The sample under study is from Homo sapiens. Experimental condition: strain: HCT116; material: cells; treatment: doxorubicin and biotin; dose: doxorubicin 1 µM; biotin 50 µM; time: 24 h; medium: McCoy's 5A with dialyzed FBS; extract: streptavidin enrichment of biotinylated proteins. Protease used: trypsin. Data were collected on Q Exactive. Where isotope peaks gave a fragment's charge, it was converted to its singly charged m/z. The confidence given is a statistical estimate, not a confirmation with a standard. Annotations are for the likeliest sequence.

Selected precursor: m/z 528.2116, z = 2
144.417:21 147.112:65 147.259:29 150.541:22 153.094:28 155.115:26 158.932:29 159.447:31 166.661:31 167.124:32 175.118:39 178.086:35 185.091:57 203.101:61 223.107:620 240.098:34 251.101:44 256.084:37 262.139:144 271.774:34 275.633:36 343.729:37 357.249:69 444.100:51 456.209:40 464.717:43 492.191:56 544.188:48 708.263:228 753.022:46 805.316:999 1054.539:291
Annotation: 147.11 y1; 262.14 y2; 492.19 y4; 708.26 y6; 805.32 y7; 251.10 b2; 223.11 a2; 185.09 internal PS; 544.19 internal PSEDD
Peptide call: SYPSEDDDK (confidence 99%)
Molecular formula: C43H62N10O21
Calculated mass: 1054.4091 Da
Share of listed intensity explained: 67%
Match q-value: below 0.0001
Protein match: Chromobox protein homolog 1 (CBX1, P83916)
Residues: 172-180
Measured neutral mass: 1054.409 Da
Order not shown by the fragments: S1-Y2, S4-E5